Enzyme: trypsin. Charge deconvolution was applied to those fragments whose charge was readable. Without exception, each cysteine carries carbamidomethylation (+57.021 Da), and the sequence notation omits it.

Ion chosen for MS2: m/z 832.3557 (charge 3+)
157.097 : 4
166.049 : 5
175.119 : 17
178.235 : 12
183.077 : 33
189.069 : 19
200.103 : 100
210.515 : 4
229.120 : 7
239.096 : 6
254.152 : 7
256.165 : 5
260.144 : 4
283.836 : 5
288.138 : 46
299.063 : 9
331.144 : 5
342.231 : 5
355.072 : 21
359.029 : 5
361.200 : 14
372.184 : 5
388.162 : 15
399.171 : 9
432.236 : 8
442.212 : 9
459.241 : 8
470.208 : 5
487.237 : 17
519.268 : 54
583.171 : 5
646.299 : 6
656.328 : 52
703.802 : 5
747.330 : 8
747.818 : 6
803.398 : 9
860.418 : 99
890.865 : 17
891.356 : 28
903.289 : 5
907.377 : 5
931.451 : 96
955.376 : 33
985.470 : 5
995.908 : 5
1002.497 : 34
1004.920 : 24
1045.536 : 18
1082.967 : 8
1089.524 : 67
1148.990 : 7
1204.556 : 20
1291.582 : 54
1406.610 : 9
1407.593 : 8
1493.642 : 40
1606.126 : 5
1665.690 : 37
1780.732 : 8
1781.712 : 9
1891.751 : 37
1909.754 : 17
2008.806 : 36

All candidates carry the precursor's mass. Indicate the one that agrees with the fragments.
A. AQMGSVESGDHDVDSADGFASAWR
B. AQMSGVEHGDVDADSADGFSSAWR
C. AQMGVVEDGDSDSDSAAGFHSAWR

Choose C, AQMGVVEDGDSDSDSAAGFHSAWR. Matched b and y ion counts: 8 for A, 7 for B and 29 for C.

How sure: 0.99
Peaks accounted for: y1 175.119, y2 361.200, y3 432.236, y4 519.268, y5 656.328, y6 803.398, y7 860.418, y8 931.451, y9 1002.497, y10 1089.524, y11 1204.556, y12 1291.582, y12^2 646.299, y13 1406.610, y13^2 703.802, y14 1493.642, y14^2 747.330, y16 1665.690, y17 1780.732, y17^2 890.865, y18 1909.754, y18^2 955.376, y19 2008.806, y19^2 1004.920, y21^2 1082.967, b2 200.103, b3 331.144, b4 388.162, b5 487.237, y9-NH3 985.470, y18-H2O 1891.751, y19-H2O^2 995.908, b2-NH3 183.077, b5-NH3 470.208, a5 459.241, internal GV 157.097, internal MG 189.069, internal VE 229.120, internal GVV 256.165, internal MGV 288.138